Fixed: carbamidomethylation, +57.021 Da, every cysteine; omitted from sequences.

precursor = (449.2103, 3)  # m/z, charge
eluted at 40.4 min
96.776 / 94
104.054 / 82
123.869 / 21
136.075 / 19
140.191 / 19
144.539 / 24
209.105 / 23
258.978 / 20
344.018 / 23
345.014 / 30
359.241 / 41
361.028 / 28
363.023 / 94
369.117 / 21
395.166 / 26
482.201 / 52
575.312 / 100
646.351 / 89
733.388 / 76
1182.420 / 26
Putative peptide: HAGESMSASEIAR
Match probability: 99%
Calculated monoisotopic mass: 1344.6092 Da | Error: -0.1 ppm | Share of listed intensity explained: 54% | Cleavages seen: 7 of 12 | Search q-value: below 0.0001 | Species: Bacillus subtilis
Assignments: 359.241 y3; 575.312 y5; 646.351 y6; 733.388 y7; 209.105 b2; 395.166 b4; 482.201 b5; 104.054 Imm-M

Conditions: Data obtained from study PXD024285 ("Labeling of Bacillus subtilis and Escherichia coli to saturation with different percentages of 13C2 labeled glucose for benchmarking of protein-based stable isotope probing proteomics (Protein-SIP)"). Species in the dataset: Escherichia coli and Bacillus subtilis subsp. subtilis 6051-HGW. Conditions of this sample: strain: ATCC 6051; material: cells; medium: Bacillus minimal medium with glucose; treatment: glucose-2-13C labeling; dose: 0% 13C2 glucose (natural abundance). Protease used: trypsin. Spectra from Q Exactive Plus, fragmentation method HCD.